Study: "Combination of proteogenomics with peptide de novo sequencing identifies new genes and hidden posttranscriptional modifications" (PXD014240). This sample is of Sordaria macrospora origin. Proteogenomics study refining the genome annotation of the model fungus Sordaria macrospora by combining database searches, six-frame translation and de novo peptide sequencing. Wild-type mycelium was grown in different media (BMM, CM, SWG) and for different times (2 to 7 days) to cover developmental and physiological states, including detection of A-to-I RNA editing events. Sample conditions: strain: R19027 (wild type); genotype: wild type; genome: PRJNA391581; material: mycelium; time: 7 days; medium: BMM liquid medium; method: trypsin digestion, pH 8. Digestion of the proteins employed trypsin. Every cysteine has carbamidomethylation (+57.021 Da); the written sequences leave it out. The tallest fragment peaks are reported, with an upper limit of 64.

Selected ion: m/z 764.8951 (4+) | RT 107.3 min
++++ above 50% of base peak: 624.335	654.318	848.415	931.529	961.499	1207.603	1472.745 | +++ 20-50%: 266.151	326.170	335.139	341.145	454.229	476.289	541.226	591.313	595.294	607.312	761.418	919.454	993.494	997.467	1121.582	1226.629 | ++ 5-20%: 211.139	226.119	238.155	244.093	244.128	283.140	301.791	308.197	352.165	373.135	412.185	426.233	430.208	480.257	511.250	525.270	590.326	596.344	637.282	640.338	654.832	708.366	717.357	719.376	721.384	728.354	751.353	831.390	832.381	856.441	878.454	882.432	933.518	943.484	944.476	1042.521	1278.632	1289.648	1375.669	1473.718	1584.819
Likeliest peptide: VAPDQLPPLPANEELPPAPIDSSIDKWF
Certainty: secure
Mods: none; Precursor mass error: -1.0 ppm; Backbone bonds with an ion: 14 of 27; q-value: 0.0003; Source protein: Inorganic pyrophosphatase (SMACR_00229, A0A8S9A903); Residues: 345-372; Observed mass: 3055.551 Da; Termini: one end was not made by the enzyme
Assigned peaks:
  266.151 internal-PPA
  283.140 internal-PAN
  308.197 internal-LPP
  326.170 internal-PID
  341.145 internal-PDQ
  352.165 y2
  373.135 internal-NEE
  412.185 internal-APDQ
  430.208 internal-DKW
  454.229 internal-PDQL
  476.289 internal-PPLPA
  480.257 y3
  511.250 b5
  541.226 internal-PANEE
  590.326 internal-PPLPAN
  591.313 internal-PPAPID
  595.294 y4
  607.312 b6-NH3
  624.335 b6
  708.366 y5
  721.384 b7
  728.354 y13-NH3++
  882.432 y7
  931.529 b9
  997.467 y8
  1207.603 y10
  1278.632 y11
  1375.669 y12
  1472.745 y13
  1584.819 b15